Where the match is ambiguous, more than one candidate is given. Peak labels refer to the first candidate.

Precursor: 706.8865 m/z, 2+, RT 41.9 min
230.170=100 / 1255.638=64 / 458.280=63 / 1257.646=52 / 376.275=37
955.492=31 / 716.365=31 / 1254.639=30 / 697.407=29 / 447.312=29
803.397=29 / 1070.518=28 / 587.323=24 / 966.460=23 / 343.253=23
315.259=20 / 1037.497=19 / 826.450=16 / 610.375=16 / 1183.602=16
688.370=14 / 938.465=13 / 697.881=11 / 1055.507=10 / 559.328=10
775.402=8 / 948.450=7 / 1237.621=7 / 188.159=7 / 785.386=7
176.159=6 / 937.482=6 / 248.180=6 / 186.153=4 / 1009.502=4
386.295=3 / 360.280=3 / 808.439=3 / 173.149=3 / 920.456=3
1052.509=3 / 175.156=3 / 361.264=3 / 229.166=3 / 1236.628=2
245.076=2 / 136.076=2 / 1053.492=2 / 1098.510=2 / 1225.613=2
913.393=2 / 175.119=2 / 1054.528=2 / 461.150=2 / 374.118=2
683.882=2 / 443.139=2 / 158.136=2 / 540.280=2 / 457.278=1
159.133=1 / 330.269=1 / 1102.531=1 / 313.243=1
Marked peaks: 136.08 (immonium Y); 230.17 (intact tag); 245.08 (internal DE); 315.26 (a1+); 343.25 (b1+); 374.12 (internal DEE); 376.28 (y1+); 447.31 (y2+); 458.28 (b2+); 461.15 (internal DEES); 559.33 (a3+); 587.32 (b3+); 610.38 (y3+); 688.37 (a4+); 697.41 (y4+); 697.88 (precursor-H2O++); 716.37 (b4+); 775.40 (a5+); 785.39 (b5-H2O+); 803.40 (b5+); 808.44 (y5-H2O+); 826.45 (y5+); 937.48 (y6-H2O+); 938.47 (y6-NH3+); 948.45 (b6-H2O+); 955.49 (y6+); 966.46 (b6+); 1009.50 (a7+); 1037.50 (b7+); 1052.51 (y7-H2O+); 1053.49 (y7-NH3+); 1070.52 (y7+)
Likeliest peptide: (tmt)-LDEESYAK(tmt)
Probability correct: 99%
Lower-ranked matches: nothing close
Formula: C57[13C]8H103N11[15N]2O21; Mass error: -1.1 ppm; Backbone bonds with an ion: 7 of 7; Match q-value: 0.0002; Neutral mass: 1411.758 Da; Order not fixed by the main ion series: none

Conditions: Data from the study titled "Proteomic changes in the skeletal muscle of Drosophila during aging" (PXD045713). Source organism: Drosophila melanogaster. The study asks how the skeletal muscle proteome of Drosophila changes with age, as part of work on the ubiquitin-conjugating enzyme UBE2D/eff in proteostasis. Thoraces from young (1-week) and old (8-week) male w1118 flies (5 biological replicates each) were TMT-labelled, pooled and fractionated, so every run holds all samples. Sample conditions: run type: fraction series; strain: w1118; material: thorax (skeletal muscle), male; mixed conditions: age 1 week and 8 weeks; fraction: 5. For digestion, trypsin was used. Tandem mass spectra were obtained on Orbitrap Fusion by means of HCD fragmentation.